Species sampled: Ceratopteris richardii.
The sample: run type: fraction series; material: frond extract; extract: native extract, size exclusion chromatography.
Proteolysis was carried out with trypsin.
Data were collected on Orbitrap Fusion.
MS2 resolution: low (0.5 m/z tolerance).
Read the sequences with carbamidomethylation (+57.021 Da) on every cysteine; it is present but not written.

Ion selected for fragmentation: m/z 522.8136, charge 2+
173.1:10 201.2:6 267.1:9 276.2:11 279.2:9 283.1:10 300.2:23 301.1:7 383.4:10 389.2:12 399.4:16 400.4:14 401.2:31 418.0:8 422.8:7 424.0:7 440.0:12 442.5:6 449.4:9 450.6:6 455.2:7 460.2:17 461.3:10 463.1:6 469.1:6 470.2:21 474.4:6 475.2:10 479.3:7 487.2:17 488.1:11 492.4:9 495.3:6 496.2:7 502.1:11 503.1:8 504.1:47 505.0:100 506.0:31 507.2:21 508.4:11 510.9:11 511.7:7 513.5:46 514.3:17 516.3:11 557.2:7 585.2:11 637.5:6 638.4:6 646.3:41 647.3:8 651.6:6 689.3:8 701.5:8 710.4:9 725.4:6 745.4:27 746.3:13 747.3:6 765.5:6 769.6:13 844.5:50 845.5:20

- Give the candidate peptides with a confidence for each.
  SIVVWALTR
Confidence: almost certain

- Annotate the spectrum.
  173.1 a(2), 201.2 b(2), 276.2 y(2), 300.2 b(3), 389.2 y(3), 399.4 b(4), 422.8 y(7)^2, 460.2 y(4), 479.3 y(8)^2, 513.5 parent-H2O^2, 585.2 b(5), 638.4 b(6)-H2O, 646.3 y(5), 647.3 y(5) iso1, 745.4 y(6), 746.3 y(6) iso1, 769.6 b(7), 844.5 y(7), 845.5 y(7) iso1

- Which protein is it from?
  Guanine nucleotide-binding protein subunit beta-like protein (KP509_34G016800, A0A8T2QJ00), residues 39 to 47; number of other genes with the same peptide: 1.

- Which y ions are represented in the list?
  y2, y3, y4, y5, y6, y7 and y8.